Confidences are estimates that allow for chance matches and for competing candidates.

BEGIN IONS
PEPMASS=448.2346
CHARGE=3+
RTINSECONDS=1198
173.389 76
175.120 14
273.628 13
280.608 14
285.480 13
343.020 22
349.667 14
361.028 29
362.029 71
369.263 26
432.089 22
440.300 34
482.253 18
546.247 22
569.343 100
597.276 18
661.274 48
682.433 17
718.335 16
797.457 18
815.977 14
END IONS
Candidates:
* RIVAELDSM(ox)HR | 0.99
Chemical formula: C55H95N19O18S | Matched intensity: 50% | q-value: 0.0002 | Organism: Ferrimicrobium acidiphilum | Measured neutral mass: 1341.682 Da | Stretches of unproven order: R1-V3, S8-H10
Fragment annotation: 175.12 [y1], 273.63 [y4^2], 369.26 [b3], 440.30 [b4], 546.25 [y4], 569.34 [b5], 597.28 [y5-64], 661.27 [y5], 682.43 [b6], 797.46 [b7]

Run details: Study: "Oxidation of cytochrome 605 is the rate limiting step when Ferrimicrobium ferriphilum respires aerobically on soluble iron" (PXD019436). The sample originates from Ferrimicrobium acidiphilum DSM 19497. Sample details: run type: fraction series; strain: DSM 19497; material: cells; fraction: basic reverse phase fraction 07. Peptides were generated by digestion with trypsin. Acquisition details: instrument Orbitrap Fusion, fragmentation HCD.